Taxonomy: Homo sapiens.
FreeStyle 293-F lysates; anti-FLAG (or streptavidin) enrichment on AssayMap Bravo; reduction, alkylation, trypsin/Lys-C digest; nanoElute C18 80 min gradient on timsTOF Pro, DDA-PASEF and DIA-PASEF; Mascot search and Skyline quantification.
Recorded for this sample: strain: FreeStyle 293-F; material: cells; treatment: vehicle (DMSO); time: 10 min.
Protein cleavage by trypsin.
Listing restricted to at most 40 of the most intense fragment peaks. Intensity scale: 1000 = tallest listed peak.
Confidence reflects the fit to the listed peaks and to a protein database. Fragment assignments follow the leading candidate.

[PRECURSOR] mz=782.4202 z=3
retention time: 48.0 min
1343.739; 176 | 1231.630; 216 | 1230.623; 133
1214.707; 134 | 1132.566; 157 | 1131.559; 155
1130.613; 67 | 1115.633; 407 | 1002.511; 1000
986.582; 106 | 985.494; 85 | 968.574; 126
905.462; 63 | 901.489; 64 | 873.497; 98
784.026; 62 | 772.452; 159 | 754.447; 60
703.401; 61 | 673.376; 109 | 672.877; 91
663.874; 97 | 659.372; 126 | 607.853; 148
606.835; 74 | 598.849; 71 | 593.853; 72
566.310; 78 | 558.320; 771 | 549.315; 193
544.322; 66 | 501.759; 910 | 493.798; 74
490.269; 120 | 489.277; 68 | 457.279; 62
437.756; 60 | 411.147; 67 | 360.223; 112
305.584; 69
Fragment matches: 360.223 [y3 +NVK], 703.401 [y6 +TIE], 905.462 [y8 +SD], 1002.511 [y9 +P], 501.759 [y9++], 1131.559 [y10 +E], 1230.623 [y11 +V], 558.320 [b5], 659.372 [b6 +T], 772.452 [b7 +I], 873.497 [b8 +T], 986.582 [b9 +L], 493.798 [b9++], 1115.633 [b10 +E], 1214.707 [b11 +V], 607.853 [b11++], 1343.739 [b12 +E], 985.494 [y9-NH3], 754.447 [b7-H2O], 968.574 [b9-H2O], 549.315 [b10-H2O++], 598.849 [b11-H2O++], 663.874 [b12-NH3++], 1132.566 [y10 isotope]
Top hit: [+57.0215]-TLTGKTITLEVEPSDTIENVK
How sure: leaning, 70%
Alternatives: none in contention
Observed mass: 2344.239 Da